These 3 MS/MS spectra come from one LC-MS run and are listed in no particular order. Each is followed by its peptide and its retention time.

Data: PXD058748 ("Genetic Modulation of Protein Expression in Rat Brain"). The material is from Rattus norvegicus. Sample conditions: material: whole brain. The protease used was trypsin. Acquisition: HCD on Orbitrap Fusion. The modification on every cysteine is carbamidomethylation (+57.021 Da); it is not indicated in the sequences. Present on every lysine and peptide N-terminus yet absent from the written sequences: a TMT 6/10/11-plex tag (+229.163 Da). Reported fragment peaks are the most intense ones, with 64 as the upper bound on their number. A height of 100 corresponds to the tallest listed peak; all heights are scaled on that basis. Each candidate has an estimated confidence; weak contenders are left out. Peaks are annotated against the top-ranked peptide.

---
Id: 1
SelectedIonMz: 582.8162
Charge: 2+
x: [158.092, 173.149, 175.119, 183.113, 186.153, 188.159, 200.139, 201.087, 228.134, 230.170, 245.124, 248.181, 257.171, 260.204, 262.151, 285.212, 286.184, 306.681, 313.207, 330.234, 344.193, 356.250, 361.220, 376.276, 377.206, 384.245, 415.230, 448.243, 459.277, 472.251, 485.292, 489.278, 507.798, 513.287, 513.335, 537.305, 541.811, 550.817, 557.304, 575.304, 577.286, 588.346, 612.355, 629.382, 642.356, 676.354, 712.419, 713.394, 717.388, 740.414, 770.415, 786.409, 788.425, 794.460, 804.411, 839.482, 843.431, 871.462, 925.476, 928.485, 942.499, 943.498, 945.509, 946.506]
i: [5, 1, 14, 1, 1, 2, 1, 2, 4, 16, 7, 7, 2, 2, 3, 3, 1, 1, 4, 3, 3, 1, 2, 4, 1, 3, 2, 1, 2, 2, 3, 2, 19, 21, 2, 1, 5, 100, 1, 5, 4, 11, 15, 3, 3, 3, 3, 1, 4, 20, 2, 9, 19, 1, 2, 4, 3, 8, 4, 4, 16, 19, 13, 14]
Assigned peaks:
| m/z | ion |
|---|---|
| 158.092 | y1-NH3 |
| 175.119 | y1 |
| 230.170 | tag ion |
| 245.124 | y2-NH3 |
| 262.151 | y2 |
| 344.193 | y3-NH3 |
| 361.220 | y3 |
| 377.206 | b1 |
| 384.245 | b2-CH4SO |
| 448.243 | b2 |
| 472.251 | y4-NH3 |
| 489.278 | y4 |
| 513.287 | b3-CH4SO |
| 550.817 | precursor-CH4SO²⁺ |
| 577.286 | b3 |
| 588.346 | y5 |
| 612.355 | b4-CH4SO |
| 676.354 | b4 |
| 717.388 | y6 |
| 740.414 | b5-CH4SO |
| 770.415 | y7-H2O |
| 788.425 | y7 |
| 804.411 | b5 |
| 839.482 | b6-CH4SO |
Proposed peptide: M[+15.9949]AEVQVSR (99%)
tR = 13.3 min

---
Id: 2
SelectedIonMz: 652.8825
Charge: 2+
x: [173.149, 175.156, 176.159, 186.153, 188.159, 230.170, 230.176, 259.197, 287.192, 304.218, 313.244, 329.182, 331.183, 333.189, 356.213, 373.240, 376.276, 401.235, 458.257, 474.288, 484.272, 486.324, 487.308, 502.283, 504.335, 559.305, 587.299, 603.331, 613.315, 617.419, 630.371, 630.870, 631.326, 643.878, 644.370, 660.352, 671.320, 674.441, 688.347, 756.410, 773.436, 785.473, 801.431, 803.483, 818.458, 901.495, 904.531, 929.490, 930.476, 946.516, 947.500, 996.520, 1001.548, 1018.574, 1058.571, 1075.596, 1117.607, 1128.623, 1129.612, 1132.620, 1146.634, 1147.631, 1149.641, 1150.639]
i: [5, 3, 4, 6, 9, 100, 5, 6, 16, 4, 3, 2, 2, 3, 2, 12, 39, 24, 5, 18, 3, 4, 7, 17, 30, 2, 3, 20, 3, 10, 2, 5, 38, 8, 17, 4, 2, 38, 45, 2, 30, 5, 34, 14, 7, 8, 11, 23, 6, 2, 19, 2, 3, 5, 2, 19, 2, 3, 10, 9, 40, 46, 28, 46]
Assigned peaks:
| m/z | ion |
|---|---|
| 230.170 | tag ion |
| 259.197 | a1 |
| 287.192 | b1 |
| 373.240 | a2 |
| 376.276 | y1 |
| 401.235 | b2 |
| 474.288 | a3 |
| 484.272 | b3-H2O |
| 486.324 | y2-H2O |
| 487.308 | y2-NH3 |
| 502.283 | b3 |
| 504.335 | y2 |
| 603.331 | a4 |
| 613.315 | b4-H2O |
| 617.419 | y3 |
| 631.326 | b4 |
| 643.878 | precursor-H2O²⁺ |
| 644.370 | precursor-NH3²⁺ |
| 660.352 | a5 |
| 671.320 | b5-NH3 |
| 674.441 | y4 |
| 688.347 | b5 |
| 773.436 | a6 |
| 785.473 | y5-H2O |
| 801.431 | b6 |
| 803.483 | y5 |
| 901.495 | a7 |
| 904.531 | y6 |
| 929.490 | b7 |
| 1001.548 | y7-NH3 |
| 1018.574 | y7 |
Proposed peptide: GNTEGLQK (99%)
tR = 16.9 min

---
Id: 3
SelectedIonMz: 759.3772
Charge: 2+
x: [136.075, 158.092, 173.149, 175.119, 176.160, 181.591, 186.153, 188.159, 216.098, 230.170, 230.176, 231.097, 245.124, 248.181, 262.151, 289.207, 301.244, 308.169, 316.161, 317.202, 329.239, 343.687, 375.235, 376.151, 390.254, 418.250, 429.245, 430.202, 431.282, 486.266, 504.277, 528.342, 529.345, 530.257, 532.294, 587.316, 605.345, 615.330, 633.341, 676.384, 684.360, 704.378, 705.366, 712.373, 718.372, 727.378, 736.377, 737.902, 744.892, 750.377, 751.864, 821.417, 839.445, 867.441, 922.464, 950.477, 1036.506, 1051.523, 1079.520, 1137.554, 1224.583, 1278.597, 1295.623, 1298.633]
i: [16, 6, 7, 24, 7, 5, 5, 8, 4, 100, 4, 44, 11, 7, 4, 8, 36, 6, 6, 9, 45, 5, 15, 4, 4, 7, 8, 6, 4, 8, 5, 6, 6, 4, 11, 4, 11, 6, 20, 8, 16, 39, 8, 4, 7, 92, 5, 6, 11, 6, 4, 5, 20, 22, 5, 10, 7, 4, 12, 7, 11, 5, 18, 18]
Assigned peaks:
| m/z | ion |
|---|---|
| 136.075 | imm. Y |
| 158.092 | y1-NH3 |
| 175.119 | y1 |
| 230.170 | tag ion |
| 245.124 | y2-NH3 |
| 262.151 | y2 |
| 289.207 | a1 |
| 317.202 | b1 |
| 375.235 | y3 |
| 390.254 | a2 |
| 418.250 | b2 |
| 486.266 | y4-H2O |
| 504.277 | y4 |
| 532.294 | b3 |
| 587.316 | y5-CH4SO |
| 605.345 | a4 |
| 615.330 | b4-H2O |
| 633.341 | b4 |
| 676.384 | a5 |
| 704.378 | b5 |
| 727.378 | precursor-CH4SO²⁺ |
| 750.377 | precursor-H2O²⁺ |
| 821.417 | y7-CH4SO |
| 839.445 | a6 |
| 867.441 | b6 |
| 922.464 | y8-CH4SO |
| 950.477 | b7-CH4SO |
| 1036.506 | y9-CH4SO |
| 1079.520 | b8-CH4SO |
| 1137.554 | y10-CH4SO |
Proposed peptide: STNTAYM[+15.9949]ELSR (99%)
tR = 21.5 min